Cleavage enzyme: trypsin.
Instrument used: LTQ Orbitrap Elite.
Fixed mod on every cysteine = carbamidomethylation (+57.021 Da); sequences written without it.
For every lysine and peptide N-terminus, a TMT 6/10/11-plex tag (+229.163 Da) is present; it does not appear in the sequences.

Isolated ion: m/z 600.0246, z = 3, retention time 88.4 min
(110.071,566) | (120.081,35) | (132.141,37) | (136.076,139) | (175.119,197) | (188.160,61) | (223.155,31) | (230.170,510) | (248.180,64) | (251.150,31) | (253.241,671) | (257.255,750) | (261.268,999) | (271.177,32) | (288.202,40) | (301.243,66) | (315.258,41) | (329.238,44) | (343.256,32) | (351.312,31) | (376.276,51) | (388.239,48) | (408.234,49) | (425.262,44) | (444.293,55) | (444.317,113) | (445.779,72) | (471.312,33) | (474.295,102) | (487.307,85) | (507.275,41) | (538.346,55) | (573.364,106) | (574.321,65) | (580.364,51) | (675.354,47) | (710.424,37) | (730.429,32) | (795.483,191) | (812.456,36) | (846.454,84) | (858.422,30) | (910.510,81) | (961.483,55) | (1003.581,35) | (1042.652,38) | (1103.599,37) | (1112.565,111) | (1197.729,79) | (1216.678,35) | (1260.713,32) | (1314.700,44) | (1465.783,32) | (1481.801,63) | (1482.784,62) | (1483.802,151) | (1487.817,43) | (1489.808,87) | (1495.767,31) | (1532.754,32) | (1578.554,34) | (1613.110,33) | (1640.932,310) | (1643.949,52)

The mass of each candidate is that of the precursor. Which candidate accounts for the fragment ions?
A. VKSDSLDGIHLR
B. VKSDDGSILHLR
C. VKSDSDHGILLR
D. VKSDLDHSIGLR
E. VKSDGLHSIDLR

VKSDDGSILHLR, listed as B. In terms of matched b and y ions, the counts are 8 for A, 11 for B, 5 for C, 5 for D and 5 for E.

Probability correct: 99%
Peaks accounted for:
H immonium	110.07
y1	175.12
cleaved tag	230.17
y2-NH3	271.18
y2	288.20
a1	301.24
b1	329.24
y3-NH3	408.23
y3	425.26
y4	538.35
b7++	574.32
int(KSDD)	675.35
y7	795.48
y8	910.51
b5	1003.58
y10	1112.57
b8	1260.71